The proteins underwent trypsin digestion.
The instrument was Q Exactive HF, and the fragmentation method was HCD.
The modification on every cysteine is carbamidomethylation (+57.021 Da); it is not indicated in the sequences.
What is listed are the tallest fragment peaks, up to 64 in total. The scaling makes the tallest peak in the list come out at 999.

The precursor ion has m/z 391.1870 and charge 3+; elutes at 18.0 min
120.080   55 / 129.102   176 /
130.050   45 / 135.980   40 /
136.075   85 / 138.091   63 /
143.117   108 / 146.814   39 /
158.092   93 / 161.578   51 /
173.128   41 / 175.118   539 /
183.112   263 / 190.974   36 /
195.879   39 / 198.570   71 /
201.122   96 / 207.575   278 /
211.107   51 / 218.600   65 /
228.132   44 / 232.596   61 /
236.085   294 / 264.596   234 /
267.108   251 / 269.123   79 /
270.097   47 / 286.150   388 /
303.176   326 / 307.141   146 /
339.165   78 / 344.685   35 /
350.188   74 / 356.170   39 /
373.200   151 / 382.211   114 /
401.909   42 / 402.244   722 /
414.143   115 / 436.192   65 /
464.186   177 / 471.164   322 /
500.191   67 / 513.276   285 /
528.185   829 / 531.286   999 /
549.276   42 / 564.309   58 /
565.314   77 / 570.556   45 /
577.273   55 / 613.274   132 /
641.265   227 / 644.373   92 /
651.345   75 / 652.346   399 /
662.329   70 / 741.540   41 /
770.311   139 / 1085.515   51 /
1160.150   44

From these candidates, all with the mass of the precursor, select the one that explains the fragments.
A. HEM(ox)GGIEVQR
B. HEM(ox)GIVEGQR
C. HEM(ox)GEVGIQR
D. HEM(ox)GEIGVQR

Answer: A (HEM(ox)GGIEVQR). Number of matched b and y ions: 14 for A, 7 for B, 7 for C and 9 for D.

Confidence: 0.99
Peak identities: {"175.118": "y1", "303.176": "y2", "402.244": "y3", "531.286": "y4", "644.373": "y5", "267.108": "b2", "414.143": "b3", "207.575": "b3^2", "471.164": "b4", "236.085": "b4^2", "528.185": "b5", "264.596": "b5^2", "641.265": "b6", "770.311": "b7", "158.092": "y1-NH3", "286.150": "y2-NH3", "513.276": "y4-H2O", "198.570": "b3-H2O^2", "464.186": "b5-CH4SO", "577.273": "b6-CH4SO", "500.191": "a5", "613.274": "a6", "228.132": "internal VQ"}